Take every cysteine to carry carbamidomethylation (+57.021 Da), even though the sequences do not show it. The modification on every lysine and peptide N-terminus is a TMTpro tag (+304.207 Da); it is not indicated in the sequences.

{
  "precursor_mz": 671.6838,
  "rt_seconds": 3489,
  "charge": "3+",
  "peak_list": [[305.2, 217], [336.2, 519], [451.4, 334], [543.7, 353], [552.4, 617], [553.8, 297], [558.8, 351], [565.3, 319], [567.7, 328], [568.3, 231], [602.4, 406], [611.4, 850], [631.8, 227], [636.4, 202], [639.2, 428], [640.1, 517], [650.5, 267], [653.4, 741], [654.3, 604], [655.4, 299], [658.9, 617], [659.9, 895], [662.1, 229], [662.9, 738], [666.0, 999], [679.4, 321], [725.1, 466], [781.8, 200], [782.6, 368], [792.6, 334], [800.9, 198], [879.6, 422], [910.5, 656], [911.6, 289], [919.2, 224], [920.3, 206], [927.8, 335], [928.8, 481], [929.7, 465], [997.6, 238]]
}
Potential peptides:
1) QTSSSDSHSLNNK | 99%
Modified residues: only the fixed ones
Molecular formula: C70[13C]14H139N21[15N]4O31
Explained intensity: 42%
Bonds covered: 8 of 12
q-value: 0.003
Species: Homo sapiens
Precursor neutral mass: 2012.030 Da
Assignments: y1 at 451.4, y7++ at 552.4, y2 at 565.3, b8++ at 567.7, b9++ at 611.4, y9++ at 653.4, parent-H2O+++ at 666.0, y3 at 679.4, b11++ at 725.1, b12++ or y12-H2O++ at 781.8, y4 at 792.6, y5 at 879.6, b6 at 910.5, b6 13C at 911.6, b7 at 997.6

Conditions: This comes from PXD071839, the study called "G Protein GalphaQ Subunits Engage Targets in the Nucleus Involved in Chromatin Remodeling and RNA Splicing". The biological source of the sample is Homo sapiens. Sample conditions: strain: HEK293A; material: cells; extract: streptavidin pulldown of biotinylated proteins; multiplexed conditions: Galphaq(Q209L)-TurboID, Galphaq(wild type)-TurboID, TurboID-CaaX control. The peptides come from proteins digested with trypsin. MS instrument: Orbitrap Fusion | fragmentation: CID. Fragment masses are of low resolution, good to about 0.5 m/z.